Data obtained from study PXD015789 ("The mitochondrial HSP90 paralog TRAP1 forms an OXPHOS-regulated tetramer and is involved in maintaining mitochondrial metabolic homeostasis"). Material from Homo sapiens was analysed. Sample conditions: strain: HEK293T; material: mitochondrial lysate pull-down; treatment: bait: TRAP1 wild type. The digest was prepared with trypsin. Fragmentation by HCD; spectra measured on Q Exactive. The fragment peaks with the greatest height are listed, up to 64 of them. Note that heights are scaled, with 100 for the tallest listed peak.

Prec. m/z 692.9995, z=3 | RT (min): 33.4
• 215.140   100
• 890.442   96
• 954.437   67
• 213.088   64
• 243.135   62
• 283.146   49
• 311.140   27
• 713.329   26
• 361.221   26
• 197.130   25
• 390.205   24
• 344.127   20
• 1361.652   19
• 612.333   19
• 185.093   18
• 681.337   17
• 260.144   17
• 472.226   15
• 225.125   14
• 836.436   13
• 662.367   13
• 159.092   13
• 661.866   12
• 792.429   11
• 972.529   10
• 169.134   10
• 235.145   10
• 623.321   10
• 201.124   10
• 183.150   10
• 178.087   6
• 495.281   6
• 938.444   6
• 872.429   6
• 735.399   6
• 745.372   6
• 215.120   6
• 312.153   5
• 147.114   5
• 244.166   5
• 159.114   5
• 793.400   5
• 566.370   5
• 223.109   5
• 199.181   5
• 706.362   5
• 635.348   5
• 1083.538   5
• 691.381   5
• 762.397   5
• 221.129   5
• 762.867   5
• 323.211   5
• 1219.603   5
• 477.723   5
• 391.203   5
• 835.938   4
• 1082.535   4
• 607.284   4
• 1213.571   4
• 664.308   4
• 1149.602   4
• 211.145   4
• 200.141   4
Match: [Acetyl]-SIFYVPDMKPSM[Oxidation]FDVSR [0.85]
Molecular formula: C94H141N21O28S2
Calculated monoisotopic mass: 2075.9696 Da
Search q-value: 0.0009
From protein: Heat shock protein 75 kDa, mitochondrial (TRAP1, Q12931)
Stretches of unproven order: S1-I2, P6-D7, P10-M12, F13-D14, V15-R17
Peak assignments:
215.140  a(2)+
225.125  b(2)-H2O+
243.135  b(2)+
344.127  internal PDM
361.221  y(3)+
390.205  b(3)+
472.226  internal PDMK
477.723  y(8)++
607.284  y(10)++
623.321  y(5)+
713.329  y(12)++
762.867  y(13)++
890.442  y(8)-CH4SO+
954.437  y(8)+
1082.535  y(9)+
1083.538  y(9)+ 13C
1213.571  y(10)+
1361.652  y(12)-CH4SO+